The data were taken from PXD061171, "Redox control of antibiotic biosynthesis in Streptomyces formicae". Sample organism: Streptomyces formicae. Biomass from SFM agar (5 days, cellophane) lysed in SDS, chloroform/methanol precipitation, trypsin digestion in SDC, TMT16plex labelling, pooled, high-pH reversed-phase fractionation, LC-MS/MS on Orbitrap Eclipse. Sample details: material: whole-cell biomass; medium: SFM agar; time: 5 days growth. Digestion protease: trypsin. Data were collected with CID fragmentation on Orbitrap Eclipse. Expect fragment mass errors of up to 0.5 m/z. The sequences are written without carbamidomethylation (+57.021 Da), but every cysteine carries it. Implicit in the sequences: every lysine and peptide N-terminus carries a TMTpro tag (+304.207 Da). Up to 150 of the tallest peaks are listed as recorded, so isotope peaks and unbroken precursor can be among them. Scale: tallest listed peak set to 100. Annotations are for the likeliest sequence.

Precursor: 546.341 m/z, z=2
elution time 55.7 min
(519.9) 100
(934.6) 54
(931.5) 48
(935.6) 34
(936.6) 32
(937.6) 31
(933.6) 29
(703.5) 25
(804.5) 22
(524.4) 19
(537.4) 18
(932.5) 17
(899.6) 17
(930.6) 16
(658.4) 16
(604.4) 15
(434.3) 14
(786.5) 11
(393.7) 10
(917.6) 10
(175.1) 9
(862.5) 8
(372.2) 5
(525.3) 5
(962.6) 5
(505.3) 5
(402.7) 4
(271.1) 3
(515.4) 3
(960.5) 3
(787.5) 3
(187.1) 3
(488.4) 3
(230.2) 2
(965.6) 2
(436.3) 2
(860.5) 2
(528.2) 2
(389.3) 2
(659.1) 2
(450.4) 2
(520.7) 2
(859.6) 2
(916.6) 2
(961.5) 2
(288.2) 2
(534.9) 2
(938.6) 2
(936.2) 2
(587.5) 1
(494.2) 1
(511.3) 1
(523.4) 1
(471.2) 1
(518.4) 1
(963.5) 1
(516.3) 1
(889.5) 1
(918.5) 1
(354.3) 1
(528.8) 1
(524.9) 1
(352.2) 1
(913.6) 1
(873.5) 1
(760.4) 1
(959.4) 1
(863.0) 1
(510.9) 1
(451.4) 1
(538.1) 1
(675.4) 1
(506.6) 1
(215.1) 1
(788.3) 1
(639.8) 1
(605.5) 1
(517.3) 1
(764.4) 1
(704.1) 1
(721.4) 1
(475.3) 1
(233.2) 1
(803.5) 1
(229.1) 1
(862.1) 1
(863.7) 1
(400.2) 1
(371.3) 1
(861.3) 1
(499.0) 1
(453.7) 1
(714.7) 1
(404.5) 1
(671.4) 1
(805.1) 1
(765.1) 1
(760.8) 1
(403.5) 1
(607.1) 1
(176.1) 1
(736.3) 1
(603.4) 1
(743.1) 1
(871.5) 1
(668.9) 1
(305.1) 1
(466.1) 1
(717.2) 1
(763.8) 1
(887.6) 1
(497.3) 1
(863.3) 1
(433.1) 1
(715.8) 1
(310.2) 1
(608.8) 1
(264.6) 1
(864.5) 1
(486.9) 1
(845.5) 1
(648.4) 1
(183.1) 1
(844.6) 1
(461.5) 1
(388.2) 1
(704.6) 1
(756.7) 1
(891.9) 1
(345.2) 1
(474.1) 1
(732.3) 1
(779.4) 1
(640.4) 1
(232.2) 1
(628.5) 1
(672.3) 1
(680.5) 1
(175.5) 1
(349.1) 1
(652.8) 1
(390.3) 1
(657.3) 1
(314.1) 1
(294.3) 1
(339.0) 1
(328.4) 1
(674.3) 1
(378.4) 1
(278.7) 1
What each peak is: 175.1 [y1], 389.3 [y3], 488.4 [y4], 658.4 [y6], 434.3 [b1], 505.3 [b2], 604.4 [b3], 703.5 [b4], 804.5 [b5], 917.6 [b6], 271.1 [y2-NH3], 372.2 [y3-NH3], 786.5 [b5-H2O], 899.6 [b6-H2O], 537.4 [prec-H2O++], 390.3 [y3 isotope], 605.5 [b3 isotope], 918.5 [b6 isotope]
Possible peptides:
1) EAVVTIR: 99%
Monoisotopic mass: 1090.6671 Da | Bond coverage: 6 of 6 | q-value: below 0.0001 | From protein: Peptide chain release factor 2 (prfB, A0A291Q8M4) | Protein positions: 110-116 | Order taken from the database: none